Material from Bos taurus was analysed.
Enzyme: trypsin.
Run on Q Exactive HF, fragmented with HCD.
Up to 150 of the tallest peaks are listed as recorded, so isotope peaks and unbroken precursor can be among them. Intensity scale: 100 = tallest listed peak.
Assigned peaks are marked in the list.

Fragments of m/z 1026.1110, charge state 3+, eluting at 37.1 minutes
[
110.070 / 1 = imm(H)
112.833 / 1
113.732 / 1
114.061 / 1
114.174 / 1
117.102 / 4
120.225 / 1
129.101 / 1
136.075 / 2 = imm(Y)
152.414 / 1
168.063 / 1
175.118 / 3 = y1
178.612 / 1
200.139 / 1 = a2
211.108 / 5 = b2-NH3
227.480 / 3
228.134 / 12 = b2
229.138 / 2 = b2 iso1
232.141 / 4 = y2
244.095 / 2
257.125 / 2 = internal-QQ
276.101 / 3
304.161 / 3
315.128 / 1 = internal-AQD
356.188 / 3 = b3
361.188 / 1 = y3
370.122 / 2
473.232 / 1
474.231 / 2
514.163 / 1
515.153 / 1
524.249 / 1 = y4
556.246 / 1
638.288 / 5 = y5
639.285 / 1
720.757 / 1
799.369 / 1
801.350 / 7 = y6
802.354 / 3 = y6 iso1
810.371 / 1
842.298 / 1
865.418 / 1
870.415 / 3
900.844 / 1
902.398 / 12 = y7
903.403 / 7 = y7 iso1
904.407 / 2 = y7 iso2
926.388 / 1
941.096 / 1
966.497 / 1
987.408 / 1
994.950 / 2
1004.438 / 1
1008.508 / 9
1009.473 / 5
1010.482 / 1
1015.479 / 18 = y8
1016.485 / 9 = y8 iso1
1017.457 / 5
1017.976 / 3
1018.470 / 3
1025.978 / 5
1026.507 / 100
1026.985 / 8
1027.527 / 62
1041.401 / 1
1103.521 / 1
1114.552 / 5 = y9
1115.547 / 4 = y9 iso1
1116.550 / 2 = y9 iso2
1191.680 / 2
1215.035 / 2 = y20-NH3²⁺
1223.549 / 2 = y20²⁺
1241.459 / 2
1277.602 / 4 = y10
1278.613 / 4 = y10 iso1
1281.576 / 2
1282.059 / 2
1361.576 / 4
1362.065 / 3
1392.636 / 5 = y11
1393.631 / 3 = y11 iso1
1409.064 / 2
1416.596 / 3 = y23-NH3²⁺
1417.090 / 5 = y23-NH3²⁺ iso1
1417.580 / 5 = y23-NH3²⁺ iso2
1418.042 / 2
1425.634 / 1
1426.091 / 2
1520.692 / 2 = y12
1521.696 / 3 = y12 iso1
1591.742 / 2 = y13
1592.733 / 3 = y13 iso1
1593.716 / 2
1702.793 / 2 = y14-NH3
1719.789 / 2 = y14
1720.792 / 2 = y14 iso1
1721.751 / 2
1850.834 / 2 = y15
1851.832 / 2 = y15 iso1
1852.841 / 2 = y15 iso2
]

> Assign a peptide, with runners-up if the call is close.
VQQC(+57.02)DQDNTHMQAQDYVLTYNYEGR
Posterior probability: 99%
Not ruled out: none

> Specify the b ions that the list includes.
b2 and b3.

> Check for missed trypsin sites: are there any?
It has none.

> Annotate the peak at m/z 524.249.
The identity of the m/z 524.249 peak is y4: the last 4 residues (YEGR), charge 1+.